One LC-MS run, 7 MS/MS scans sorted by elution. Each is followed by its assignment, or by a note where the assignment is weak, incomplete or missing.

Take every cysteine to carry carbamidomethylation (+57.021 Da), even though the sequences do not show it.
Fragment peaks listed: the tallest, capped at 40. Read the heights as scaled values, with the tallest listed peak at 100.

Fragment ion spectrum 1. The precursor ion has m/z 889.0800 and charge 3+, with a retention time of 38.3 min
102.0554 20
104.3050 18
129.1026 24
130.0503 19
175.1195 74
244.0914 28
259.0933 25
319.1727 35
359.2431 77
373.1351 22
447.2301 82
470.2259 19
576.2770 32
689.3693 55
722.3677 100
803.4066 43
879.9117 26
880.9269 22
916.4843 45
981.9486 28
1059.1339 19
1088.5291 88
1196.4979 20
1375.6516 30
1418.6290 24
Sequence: GGEESLETEKTQGTEGDLNLEQGSR isolated at M+1
Reliability: 85%
Theoretical neutral mass: 2663.2158 Da | Protein match: Paralemmin-3 (PALM3, A6NDB9) | Neutral mass: 2664.218 Da (M+1 peak)
Labelled peaks:
m/z 1088.5291: y(10)
m/z 447.2301: y(4)
m/z 175.1195: y(1)
m/z 689.3693: y(6)
m/z 916.4843: y(8)
m/z 803.4066: y(7)
m/z 319.1727: y(3)
m/z 576.2770: y(5)
m/z 1375.6516: y(13)
m/z 244.0914: b(3)
m/z 259.0933: internal EE
m/z 373.1351: b(4)
m/z 102.0554: imm. E

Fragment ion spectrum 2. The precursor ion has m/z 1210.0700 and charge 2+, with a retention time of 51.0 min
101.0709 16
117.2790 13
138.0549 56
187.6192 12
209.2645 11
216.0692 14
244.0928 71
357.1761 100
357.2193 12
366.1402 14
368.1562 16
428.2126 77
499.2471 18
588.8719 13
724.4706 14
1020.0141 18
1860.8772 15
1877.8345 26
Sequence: DQIAIPEDTPENTETASVCTKV isolated at M+1
Reliability: 60%
Neutral mass: 2418.125 Da (M+1 peak)
Labelled peaks:
m/z 357.1761: b(3)
m/z 428.2126: b(4)
m/z 244.0928: b(2)
m/z 1877.8345: y(17)
m/z 101.0709: imm. Q

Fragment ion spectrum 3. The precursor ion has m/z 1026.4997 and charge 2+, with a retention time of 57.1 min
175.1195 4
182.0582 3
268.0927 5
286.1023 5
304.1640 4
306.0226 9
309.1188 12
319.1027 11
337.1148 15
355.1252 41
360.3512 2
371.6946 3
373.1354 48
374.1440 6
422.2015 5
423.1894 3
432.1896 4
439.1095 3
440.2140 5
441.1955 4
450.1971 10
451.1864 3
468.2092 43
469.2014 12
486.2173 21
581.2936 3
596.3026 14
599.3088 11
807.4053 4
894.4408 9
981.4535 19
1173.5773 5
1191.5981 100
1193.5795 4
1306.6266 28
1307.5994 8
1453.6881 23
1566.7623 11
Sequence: (+42.01)-ENSLLFDPLSSSSSNKER
Reliability: 90%
Theoretical neutral mass: 2050.9807 Da | Mass error: +2.0 ppm | Protein match: Aminopeptidase N (ANPEP, P15144) | Neutral mass: 2050.985 Da
Labelled peaks:
m/z 1191.5981: y(11)
m/z 373.1354: b(3)
m/z 468.2092: b(4)-18
m/z 355.1252: b(3)-18
m/z 1306.6266: y(12)
m/z 1453.6881: y(13)
m/z 486.2173: b(4)
m/z 981.4535: y(9)
m/z 596.3026: y(11)^2
m/z 469.2014: b(4)-17
m/z 599.3088: b(5)
m/z 1566.7623: y(14)
m/z 894.4408: y(8)
m/z 268.0927: b(2)-18
m/z 286.1023: b(2)
m/z 1173.5773: y(11)-18
m/z 175.1195: y(1)
m/z 807.4053: y(7)
m/z 304.1640: y(2)
m/z 581.2936: b(5)-18

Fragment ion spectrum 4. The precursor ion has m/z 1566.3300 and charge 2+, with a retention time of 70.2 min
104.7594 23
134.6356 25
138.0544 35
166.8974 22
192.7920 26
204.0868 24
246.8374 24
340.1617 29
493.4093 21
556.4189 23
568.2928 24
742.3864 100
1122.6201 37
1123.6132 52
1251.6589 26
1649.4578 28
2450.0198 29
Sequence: GPGQVPTATSALSLELQEVEPLGLPQASPSR isolated at M+2
Reliability: 60%
Neutral mass: 3130.645 Da (M+2 peak)
Labelled peaks:
m/z 742.3864: y(7)
m/z 1122.6201: y(11)
m/z 340.1617: b(4)
m/z 1251.6589: y(12)

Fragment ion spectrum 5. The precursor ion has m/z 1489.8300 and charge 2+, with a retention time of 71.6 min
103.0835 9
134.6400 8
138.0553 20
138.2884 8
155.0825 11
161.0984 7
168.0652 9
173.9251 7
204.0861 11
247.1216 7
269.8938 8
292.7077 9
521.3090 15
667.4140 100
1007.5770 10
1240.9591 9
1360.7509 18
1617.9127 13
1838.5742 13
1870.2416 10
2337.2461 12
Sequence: GPPPSGIATLVSGIAGGAIPGQAPGSVPGPGLVK isolated at M+2
Reliability: 60%
Neutral mass: 2977.645 Da (M+2 peak)
Labelled peaks:
m/z 667.4140: y(7)
m/z 1360.7509: y(15)
m/z 521.3090: internal PGPGLV
m/z 155.0825: b(2)
m/z 1007.5770: y(11)

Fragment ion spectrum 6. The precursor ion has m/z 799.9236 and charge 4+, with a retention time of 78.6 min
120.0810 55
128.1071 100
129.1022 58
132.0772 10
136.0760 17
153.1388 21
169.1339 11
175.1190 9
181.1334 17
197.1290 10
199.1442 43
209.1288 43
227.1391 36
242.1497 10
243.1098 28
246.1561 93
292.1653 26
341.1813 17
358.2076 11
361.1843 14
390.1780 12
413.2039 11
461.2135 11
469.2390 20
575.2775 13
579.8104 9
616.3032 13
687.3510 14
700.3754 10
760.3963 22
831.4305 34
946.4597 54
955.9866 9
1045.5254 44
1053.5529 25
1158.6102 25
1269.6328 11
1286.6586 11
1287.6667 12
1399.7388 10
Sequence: (+42.01)-LANQFAIYKPVTDFFLQLVDAGKVDDAR
Reliability: 90%
Theoretical neutral mass: 3195.6605 Da | Mass error: +1.5 ppm | Protein match: Leucine-rich PPR motif-containing protein, mitochondrial (LRPPRC, P42704) | Neutral mass: 3195.665 Da
Labelled peaks:
m/z 128.1071: a(1)
m/z 246.1561: y(2)
m/z 120.0810: imm. F
m/z 946.4597: y(9)
m/z 1045.5254: y(10)
m/z 209.1288: b(2)-18
m/z 199.1442: a(2)
m/z 227.1391: b(2)
m/z 831.4305: y(8)
m/z 243.1098: internal NQ
m/z 292.1653: internal YK
m/z 1053.5529: y(19)^2
m/z 1158.6102: y(11)
m/z 760.3963: y(7)
m/z 469.2390: b(4)
m/z 136.0760: imm. Y
m/z 341.1813: b(3)
m/z 687.3510: b(6)
m/z 361.1843: y(3)
m/z 616.3032: b(5)
m/z 575.2775: y(5)
m/z 1287.6667: y(12) iso1
m/z 390.1780: internal NQF
m/z 1269.6328: y(12)-17
m/z 413.2039: internal PVTD
m/z 461.2135: internal ANQF
m/z 169.1339: internal PV-28
m/z 1286.6586: y(12)
m/z 700.3754: y(13)^2
m/z 242.1497: internal LQ
m/z 1399.7388: y(13)
m/z 197.1290: internal PV
m/z 579.8104: y(11)^2
m/z 175.1190: y(1)

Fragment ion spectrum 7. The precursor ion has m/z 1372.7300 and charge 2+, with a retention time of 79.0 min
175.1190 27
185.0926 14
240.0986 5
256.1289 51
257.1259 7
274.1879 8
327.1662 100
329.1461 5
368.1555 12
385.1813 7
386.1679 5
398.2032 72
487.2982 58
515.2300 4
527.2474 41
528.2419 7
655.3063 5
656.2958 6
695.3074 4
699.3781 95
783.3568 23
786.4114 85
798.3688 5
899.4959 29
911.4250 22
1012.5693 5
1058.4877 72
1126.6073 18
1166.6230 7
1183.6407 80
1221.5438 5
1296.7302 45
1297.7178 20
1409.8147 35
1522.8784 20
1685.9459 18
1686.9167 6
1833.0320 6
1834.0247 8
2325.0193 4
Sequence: (+43.01)-AAAAAEQQQFYLLLGNLLSPDNVVR
Reliability: 35%
Neutral mass: 2743.445 Da
Labelled peaks:
m/z 699.3781: y(6)
m/z 786.4114: y(7)
m/z 1183.6407: y(11)
m/z 487.2982: y(4)
m/z 1296.7302: y(12)
m/z 1409.8147: y(13)
m/z 899.4959: y(8)
m/z 175.1190: y(1)
m/z 1522.8784: y(14)
m/z 1126.6073: y(10)
m/z 1685.9459: y(15)
m/z 185.0926: internal SP
m/z 368.1555: internal EQQ-18
m/z 1834.0247: y(16) iso1
m/z 274.1879: y(2)
m/z 1166.6230: y(11)-17
m/z 528.2419: b(6)
m/z 257.1259: b(3)
m/z 385.1813: internal QQQ
m/z 656.2958: b(7)
m/z 1833.0320: y(16)
m/z 386.1679: internal EQQ
m/z 1012.5693: y(9)
m/z 329.1461: internal AEQ

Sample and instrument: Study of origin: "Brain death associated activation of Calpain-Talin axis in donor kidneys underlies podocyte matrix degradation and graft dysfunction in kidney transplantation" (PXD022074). This one is from Homo sapiens. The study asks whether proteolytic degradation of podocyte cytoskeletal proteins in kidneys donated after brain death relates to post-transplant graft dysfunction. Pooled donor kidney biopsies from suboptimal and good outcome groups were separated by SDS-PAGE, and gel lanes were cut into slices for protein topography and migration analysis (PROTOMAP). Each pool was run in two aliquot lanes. Recorded for this sample: run type: fraction series; material: kidney cortex biopsy, pooled; fraction: gel slice 06. Proteins were cut into peptides with trypsin. Spectra from Q Exactive HF.